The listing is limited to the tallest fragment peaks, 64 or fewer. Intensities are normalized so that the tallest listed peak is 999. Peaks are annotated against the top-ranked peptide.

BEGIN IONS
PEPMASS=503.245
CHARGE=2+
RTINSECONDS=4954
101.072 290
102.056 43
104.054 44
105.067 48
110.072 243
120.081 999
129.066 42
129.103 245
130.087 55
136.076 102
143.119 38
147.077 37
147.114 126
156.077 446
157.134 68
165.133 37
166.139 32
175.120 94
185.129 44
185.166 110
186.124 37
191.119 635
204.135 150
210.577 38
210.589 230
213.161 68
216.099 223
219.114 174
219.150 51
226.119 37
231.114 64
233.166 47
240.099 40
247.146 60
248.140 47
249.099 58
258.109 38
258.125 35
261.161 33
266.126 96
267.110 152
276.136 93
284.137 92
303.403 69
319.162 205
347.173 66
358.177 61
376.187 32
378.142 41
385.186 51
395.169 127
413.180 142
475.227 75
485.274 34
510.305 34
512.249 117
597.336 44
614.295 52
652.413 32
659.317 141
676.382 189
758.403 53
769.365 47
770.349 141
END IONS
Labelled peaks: y(1) (156.077) | y(2) (284.137) | y(3) (413.180) | y(4) (512.249) | y(5) (659.317) | b(2) (219.114) | b(3) (347.173) | y(2)-H2O (266.126) | y(2)-NH3 (267.110) | y(3)-H2O (395.169) | y(6)-H2O (769.365) | y(6)-NH3 (770.349) | y(6)-H2O++ (385.186) | a(2) (191.119) | internal-FV-CO (219.150) | internal-EQ-H2O (240.099) | internal-FV (247.146) | internal-FQ-CO (248.140) | internal-EQ (258.109) | internal-FQ (276.136) | internal-FVE-H2O (358.177) | internal-FVE (376.187) | Q immonium (101.072) | E immonium (102.056) | H immonium (110.072) | F immonium (120.081)
Call: AFQFVEQH
ID confidence: near certain
Mods: none | Intensity explained: 60% | Backbone bonds with an ion: 6 of 7 | Source protein: Thioredoxin-dependent peroxide reductase, mitochondrial (Prx3, Q9VEJ0) | Position in protein: 195-202 | Cleavage: one end was not made by the enzyme

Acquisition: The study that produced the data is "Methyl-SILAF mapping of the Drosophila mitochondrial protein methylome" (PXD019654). The sample is from Drosophila melanogaster. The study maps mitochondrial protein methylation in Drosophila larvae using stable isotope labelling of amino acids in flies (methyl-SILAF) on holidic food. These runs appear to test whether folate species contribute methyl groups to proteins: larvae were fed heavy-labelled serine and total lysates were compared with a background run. Digestion was done with trypsin. The data were collected using HCD fragmentation.